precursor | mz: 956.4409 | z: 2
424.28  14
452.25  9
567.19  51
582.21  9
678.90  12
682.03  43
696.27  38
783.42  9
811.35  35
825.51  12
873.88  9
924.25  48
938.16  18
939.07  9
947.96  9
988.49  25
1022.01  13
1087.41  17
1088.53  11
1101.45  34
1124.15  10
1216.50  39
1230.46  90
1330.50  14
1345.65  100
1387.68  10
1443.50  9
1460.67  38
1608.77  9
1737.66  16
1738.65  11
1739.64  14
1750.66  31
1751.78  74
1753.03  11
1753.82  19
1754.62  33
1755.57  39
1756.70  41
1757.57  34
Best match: [iTRAQ8plex]-FDDEIYENFMER
Assignment confidence: firm
Close rivals: -
Modifications: an iTRAQ 8-plex tag on the N-terminus | Elemental formula: C78[13C]7H122N19[15N]O28S | Calculated monoisotopic mass: 1910.8663 Da | Error: +0.5 ppm | Taxon: Saccharomyces cerevisiae | Measured neutral mass: 1910.867 Da
Ion assignments: 582.21 [y4], 696.27 [y5], 988.49 [y7], 1101.45 [y8], 1230.46 [y9], 1345.65 [y10], 1460.67 [y11], 452.25 [b1], 567.19 [b2], 811.35 [b4], 924.25 [b5], 1087.41 [b6], 1216.50 [b7], 1330.50 [b8], 1608.77 [b10], 1737.66 [b11], 1443.50 [y11-NH3], 424.28 [a1], 783.42 [a4], 1088.53 [b6 M+1], 1738.65 [b11 M+1]

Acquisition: Sample species: Saccharomyces cerevisiae. The digest was prepared with trypsin. Acquired with CID fragmentation. The fragment scans are low resolution (about ±0.5 m/z).